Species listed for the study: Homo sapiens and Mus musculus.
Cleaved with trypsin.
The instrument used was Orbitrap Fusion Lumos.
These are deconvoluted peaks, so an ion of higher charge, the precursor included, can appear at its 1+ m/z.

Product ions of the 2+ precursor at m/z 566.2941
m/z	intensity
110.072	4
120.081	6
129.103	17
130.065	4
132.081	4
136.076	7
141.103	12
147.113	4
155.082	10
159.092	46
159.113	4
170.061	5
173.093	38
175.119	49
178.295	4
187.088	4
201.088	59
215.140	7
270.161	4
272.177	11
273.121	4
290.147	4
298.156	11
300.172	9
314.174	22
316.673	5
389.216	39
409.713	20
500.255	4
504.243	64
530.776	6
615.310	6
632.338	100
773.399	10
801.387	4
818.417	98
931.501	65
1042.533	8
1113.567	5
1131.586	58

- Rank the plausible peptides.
  AELWKDVDR
Reliability: 0.99

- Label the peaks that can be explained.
  159.092 Imm-W, 173.093 a2, 175.119 y1, 201.088 b2, 272.177 int LW-CO, 273.121 y2-NH3, 290.147 y2, 300.172 int LW, 314.174 b3, 316.673 y5^2+, 389.216 y3, 409.713 y6^2+, 500.255 b4, 504.243 y4, 530.776 y8^2+, 615.310 y5-NH3, 632.338 y5, 801.387 y6-NH3, 818.417 y6, 931.501 y7, 1042.533 y8-H2O, 1131.586 p

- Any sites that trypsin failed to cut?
  1, after K5.

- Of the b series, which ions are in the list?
  b2, b3 and b4.

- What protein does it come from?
  Myosin-10 (MYH10, P35580, Homo sapiens), residues 616 to 624; number of other genes with the same peptide: 1.

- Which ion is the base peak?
  The signal at m/z 632.338 is annotated y5: the last 5 residues (KDVDR), charge 1+.